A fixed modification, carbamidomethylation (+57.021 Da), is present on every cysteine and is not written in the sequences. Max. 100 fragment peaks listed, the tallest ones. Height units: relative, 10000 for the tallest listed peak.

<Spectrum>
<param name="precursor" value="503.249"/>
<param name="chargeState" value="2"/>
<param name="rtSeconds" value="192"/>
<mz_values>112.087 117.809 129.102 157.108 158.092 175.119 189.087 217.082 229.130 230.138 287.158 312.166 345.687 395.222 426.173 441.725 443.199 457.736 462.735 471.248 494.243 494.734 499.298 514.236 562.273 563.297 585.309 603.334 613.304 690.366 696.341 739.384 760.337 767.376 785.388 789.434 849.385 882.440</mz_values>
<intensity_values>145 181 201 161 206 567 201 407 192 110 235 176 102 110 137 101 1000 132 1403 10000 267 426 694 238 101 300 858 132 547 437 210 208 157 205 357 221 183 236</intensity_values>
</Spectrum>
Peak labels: 175.12 y1; 563.30 y5; 849.39 y8; 443.20 b4; 514.24 b5; 613.30 b6; 760.34 b7; 157.11 y1-H2O; 158.09 y1-NH3; 229.13 y2-NH3; 499.30 y5-CH4SO; 785.39 y8-CH4SO; 426.17 b4-NH3; 696.34 b7-CH4SO; 767.38 b8-CH4SO; 585.31 a6; 471.25 precursor-CH4SO²⁺; 494.24 precursor-H2O²⁺; 494.73 precursor-NH3²⁺; 112.09 R-NH3 immonium
Assignment: RGNDAVM(ox)AR (prob. 0.99)
PTMs: oxidation on M7
Chemical formula: C38H68N16O14S
Cleavages seen: 6 of 8
Source protein: Cytoplasmic aconitate hydratase (ACO1, P21399)
Location: 713-721
Taxon: Homo sapiens
Residues whose order the peaks leave open: G2-D4

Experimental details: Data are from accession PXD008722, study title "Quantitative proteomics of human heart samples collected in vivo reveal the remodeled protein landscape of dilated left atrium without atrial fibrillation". Derived from Homo sapiens. Experimental condition: material: right atrium biopsy; clinical group: mitral valve regurgitation; fraction: 10. The proteins were cleaved with trypsin. Instrument: Q Exactive; fragmentation: HCD.